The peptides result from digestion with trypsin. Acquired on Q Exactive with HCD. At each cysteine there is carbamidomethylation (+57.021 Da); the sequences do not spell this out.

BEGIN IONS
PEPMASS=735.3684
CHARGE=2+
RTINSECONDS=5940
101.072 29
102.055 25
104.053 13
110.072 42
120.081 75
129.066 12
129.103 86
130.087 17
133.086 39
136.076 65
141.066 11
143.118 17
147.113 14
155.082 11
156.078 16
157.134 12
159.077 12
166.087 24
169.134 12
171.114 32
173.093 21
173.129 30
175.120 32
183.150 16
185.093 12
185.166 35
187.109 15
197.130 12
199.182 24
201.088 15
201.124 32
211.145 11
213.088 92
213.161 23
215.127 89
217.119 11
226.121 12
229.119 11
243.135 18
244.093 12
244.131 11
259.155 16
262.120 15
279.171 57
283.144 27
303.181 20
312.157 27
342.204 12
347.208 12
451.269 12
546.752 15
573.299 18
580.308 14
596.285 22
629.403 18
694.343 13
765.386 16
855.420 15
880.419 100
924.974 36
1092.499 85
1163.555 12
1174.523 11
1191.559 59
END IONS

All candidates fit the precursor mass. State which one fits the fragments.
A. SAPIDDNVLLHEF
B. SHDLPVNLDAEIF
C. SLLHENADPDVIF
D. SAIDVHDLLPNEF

Option C.

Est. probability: 0.99
Interpreted peaks:
102.055	immonium E
110.072	immonium H
120.081	immonium F
166.087	y1
173.129	a2
201.124	b2
279.171	y2
312.157	internal PDV
451.269	b4
546.752	b10++
580.308	b5
596.285	b11++
694.343	b6
765.386	b7
880.419	b8
1092.499	b10
1174.523	b11-NH3
1191.559	b11